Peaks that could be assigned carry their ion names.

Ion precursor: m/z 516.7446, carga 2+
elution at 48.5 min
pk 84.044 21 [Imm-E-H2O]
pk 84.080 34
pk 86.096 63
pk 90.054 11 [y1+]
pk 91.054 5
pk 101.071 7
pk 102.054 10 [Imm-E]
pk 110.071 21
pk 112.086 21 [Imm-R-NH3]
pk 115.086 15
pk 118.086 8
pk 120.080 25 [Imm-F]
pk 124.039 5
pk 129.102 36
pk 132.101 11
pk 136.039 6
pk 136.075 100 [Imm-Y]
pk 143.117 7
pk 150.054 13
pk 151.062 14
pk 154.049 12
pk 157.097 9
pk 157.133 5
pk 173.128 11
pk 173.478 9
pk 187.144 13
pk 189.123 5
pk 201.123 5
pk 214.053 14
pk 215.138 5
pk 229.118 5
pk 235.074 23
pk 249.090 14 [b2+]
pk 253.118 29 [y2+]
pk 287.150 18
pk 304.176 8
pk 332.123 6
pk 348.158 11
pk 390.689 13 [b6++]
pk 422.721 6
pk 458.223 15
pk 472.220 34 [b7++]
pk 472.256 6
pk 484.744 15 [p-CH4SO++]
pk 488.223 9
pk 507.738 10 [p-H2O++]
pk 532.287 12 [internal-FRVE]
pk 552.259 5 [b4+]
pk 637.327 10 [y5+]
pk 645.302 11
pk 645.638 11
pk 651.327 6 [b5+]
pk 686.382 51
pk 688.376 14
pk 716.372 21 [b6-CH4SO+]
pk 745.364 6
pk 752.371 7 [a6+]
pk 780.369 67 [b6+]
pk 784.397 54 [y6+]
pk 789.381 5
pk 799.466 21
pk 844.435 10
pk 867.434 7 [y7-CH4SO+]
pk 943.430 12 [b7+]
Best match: TM[Oxidation]FRVEYA
Confidence: firm, 99%
Modified residues: oxidation on M2
Elemental formula: C46H69N11O14S
Monoisotopic mass: 1031.4746 Da
Precursor mass error: +0.0 ppm
Bonds covered: 6 of 7
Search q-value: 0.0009
Species: Homo sapiens
Residues the ladder does not order: T1-M2

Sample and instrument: The biological material was derived from Homo sapiens. Experimental condition: run type: fraction series; strain: SK-N-MC expressing HLA-A*02:01; material: cells; health: Ewing sarcoma; treatment: interferon gamma; dose: 100 IU/mL; time: 24 h; extract: HLA class I peptides (bb7.2 immunoprecipitation); fraction: 10. The peptides were measured without protease digestion. Instrument: Orbitrap Fusion, HCD.